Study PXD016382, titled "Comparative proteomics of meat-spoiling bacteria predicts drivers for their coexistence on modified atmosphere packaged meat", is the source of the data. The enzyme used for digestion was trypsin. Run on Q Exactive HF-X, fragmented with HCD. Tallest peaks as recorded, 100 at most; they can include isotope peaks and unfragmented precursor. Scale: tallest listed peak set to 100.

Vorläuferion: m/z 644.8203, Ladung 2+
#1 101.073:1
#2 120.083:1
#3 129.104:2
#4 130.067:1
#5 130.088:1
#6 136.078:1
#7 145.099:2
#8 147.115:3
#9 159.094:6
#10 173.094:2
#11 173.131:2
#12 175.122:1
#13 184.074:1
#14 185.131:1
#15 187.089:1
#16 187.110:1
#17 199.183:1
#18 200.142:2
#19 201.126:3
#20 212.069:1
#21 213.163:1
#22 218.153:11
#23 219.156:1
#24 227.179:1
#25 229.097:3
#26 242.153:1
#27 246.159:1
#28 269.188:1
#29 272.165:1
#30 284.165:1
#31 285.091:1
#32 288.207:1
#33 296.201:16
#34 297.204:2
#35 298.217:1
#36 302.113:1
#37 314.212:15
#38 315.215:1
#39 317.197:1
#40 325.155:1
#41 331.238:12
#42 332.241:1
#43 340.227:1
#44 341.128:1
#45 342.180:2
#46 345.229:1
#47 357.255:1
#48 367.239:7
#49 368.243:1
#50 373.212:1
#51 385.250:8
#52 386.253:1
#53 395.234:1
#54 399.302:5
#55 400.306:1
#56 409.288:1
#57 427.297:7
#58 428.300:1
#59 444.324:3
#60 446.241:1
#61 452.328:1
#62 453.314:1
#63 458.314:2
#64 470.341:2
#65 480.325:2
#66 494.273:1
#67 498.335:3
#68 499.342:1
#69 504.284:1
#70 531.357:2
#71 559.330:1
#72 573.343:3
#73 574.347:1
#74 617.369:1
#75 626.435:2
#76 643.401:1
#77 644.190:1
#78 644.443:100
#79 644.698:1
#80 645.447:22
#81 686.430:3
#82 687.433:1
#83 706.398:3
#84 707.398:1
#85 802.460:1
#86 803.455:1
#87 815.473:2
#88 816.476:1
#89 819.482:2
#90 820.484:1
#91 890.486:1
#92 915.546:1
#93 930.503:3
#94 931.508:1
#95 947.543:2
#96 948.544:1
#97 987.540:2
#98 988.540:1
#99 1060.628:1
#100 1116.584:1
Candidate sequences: {"GDWDELDIVAR": "90%"}
Calculated mass: 1287.6095 Da; Mass error: +12.8 ppm; Bond coverage: 9 of 10; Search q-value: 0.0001; Observed mass: 1287.626 Da; Residues the ladder does not order: G1-D2
Fragment matches: Imm-W 159.094, y1 175.122, y2 246.159, b3-H2O 341.128, y3 345.229, y4 458.314, y5 573.343, y5 M+1 574.347, y6 686.430, y6 M+1 687.433, y7 815.473, y7 M+1 816.476, y8 930.503, y8 M+1 931.508, y9 1116.584
Probably mixed in: NNLQIFIEAAR (2+, m/z 644.86): b2 229.097, y3 317.197, b3 342.180, y4 446.241, y5 559.330, y6 706.398, y7 819.482, y8 947.543, y9 1060.628